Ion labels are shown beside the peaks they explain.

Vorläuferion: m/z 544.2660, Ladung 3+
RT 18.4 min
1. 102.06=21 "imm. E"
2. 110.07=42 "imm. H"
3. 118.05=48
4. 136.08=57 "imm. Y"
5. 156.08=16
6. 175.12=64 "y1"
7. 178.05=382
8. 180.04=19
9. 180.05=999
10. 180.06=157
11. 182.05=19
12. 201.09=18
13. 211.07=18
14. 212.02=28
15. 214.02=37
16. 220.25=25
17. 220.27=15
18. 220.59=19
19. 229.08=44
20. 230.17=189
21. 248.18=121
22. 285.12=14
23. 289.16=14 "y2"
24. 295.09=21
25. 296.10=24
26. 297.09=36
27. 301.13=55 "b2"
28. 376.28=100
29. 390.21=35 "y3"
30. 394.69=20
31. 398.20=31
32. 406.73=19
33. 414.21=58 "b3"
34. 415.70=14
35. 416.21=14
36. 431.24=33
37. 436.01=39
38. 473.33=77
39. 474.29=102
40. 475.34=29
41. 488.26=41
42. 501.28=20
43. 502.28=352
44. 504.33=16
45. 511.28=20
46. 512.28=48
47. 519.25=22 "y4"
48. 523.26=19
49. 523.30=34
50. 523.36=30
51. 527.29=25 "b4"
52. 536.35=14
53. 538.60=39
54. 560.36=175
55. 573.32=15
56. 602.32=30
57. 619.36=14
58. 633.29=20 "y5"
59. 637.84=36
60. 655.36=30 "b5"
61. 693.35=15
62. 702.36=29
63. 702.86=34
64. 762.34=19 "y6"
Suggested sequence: YHILQVDENETNR 0.90
Calculated monoisotopic mass: 1629.7747 Da | Intensity explained: 11% | Cleavages seen: 10 of 12 | Taxon: Oceanidesulfovibrio marinus

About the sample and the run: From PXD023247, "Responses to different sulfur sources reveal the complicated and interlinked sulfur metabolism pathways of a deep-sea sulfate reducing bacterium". The biological material was derived from Oceanidesulfovibrio marinus. Sample conditions: run type: fraction series; strain: CS1; material: cells. The proteins had been digested by trypsin. For these measurements the instrument was Q Exactive Plus and fragmentation was done by HCD.